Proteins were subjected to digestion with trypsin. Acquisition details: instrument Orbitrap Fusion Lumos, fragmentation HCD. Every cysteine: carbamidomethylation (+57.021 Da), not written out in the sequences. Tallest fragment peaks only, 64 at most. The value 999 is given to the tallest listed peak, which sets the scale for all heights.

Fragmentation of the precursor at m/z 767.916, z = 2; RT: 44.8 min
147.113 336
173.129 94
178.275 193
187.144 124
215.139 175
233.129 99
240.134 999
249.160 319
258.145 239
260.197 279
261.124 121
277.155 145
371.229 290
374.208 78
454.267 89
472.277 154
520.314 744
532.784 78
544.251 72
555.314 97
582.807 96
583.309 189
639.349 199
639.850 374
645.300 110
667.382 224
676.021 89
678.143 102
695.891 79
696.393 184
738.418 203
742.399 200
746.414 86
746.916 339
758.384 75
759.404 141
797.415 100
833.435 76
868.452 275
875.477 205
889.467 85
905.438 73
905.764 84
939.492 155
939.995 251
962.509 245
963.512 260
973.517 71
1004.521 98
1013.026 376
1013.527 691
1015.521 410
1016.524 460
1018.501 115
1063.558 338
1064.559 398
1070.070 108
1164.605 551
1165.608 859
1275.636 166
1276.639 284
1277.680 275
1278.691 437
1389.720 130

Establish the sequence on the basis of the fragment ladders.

Taking the precursor at m/z 767.916 with its charge of 2+, we get a neutral mass of 1533.817 Da.

Take water plus a proton (19.018) as the start and read the y series from the C-terminus:
y1 147.113: +128.095 = K
y2 260.197: +113.084 = L/I
y4 520.314: +260.117 = possibly L/I + M(+15.99), or P + Y (order not shown)
y5 667.382: +147.068 = F
y6 738.418: +71.036 = A
y7 875.477: +137.059 = H
y8 962.509: +87.032 = S
y9 1063.558: +101.049 = T
y10 1164.605: +101.047 = T
y11 1277.680: +113.075 = L/I
Mass difference, last y ion to MH+: 257.14 = possibly E + K, or R + T (order not shown)

The b series goes from the N-terminus, and its starting value is a proton (1.007):
b2 258.145: +257.138 = possibly E + K, or R + T (order not shown)
b3 371.229: +113.084 = L/I
b4 472.277: +101.048 = T
b 797.415: +325.138 = a stretch that the mass alone does not identify
b 868.452: +71.037 = A
b 1015.521: +147.069 = F
b 1275.636: +260.115 = possibly L/I + M(+15.99), or P + Y (order not shown)
Remainder from the last b ion to MH+ minus water: 241.18 = possibly K + L/I (order not shown)

Sequence with mass gaps: <257.138>LTTSHAF<260.115>LK. Any L could be I.

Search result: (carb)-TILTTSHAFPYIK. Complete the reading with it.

257.138 Da is (carb)-TI, whose residues add up to 257.138.
260.115 Da is PY, whose residues add up to 260.116.
Its calculated mass is 1533.819 Da, and the precursor gives 1533.817.

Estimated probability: 85%
Fragment matches:
ion	m/z
y1	147.11
y2	260.20
y4	520.31
y5	667.38
y6	738.42
y7	875.48
y8	962.51
y9	1063.56
y10	1164.61
y10(2+)	582.81
y11	1277.68
y11(2+)	639.35
y12(2+)	695.89
b2	258.15
b3	371.23
b4	472.28
b7	797.42
b8	868.45
b9	1015.52
b11	1275.64
b2-H2O	240.13
b4-H2O	454.27
b5-H2O	555.31
p-NH3(2+)	759.40
int(LT-CO)	187.14
int(LT)	215.14
int(PY-CO)	233.13
int(YI-CO)	249.16
int(PY)	261.12
int(YI)	277.16
int(PYI)	374.21
y8 iso1	963.51
b9 iso1	1016.52
y9 iso1	1064.56